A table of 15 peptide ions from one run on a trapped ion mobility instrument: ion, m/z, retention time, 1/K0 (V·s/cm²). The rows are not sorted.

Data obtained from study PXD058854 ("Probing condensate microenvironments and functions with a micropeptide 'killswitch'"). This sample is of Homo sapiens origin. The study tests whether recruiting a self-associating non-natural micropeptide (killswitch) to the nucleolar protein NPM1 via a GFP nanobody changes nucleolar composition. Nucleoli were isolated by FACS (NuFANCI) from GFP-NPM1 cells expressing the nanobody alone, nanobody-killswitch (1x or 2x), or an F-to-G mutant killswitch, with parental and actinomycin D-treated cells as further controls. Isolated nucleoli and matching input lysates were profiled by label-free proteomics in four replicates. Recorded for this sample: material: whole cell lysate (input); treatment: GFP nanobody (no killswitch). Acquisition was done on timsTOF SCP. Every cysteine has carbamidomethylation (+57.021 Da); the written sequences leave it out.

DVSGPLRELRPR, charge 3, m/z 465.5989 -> 1/K0 0.785, RT 27.5 min
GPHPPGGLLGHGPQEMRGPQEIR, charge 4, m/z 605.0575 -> 1/K0 0.908, RT 27.6 min
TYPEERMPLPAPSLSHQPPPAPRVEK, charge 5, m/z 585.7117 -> 1/K0 0.901, RT 33.2 min
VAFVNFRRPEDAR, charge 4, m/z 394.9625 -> 1/K0 0.732, RT 26.7 min
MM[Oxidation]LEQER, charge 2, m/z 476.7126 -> 1/K0 0.824, RT 15.0 min
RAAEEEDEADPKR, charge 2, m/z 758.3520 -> 1/K0 0.983, RT 10.7 min
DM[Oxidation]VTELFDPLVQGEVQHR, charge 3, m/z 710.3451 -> 1/K0 0.925, RT 48.3 min
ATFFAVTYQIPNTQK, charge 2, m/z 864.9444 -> 1/K0 1.105, RT 44.3 min
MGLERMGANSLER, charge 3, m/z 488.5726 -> 1/K0 0.749, RT 25.9 min
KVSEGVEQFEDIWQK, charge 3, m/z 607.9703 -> 1/K0 0.867, RT 40.6 min
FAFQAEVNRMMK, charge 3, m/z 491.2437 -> 1/K0 0.795, RT 38.8 min
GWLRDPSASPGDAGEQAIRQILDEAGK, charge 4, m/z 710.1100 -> 1/K0 0.980, RT 50.6 min
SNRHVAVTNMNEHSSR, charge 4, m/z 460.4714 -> 1/K0 0.824, RT 11.2 min
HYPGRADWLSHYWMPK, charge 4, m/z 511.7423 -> 1/K0 0.842, RT 38.4 min
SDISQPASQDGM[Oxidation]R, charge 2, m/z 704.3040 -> 1/K0 0.955, RT 12.5 min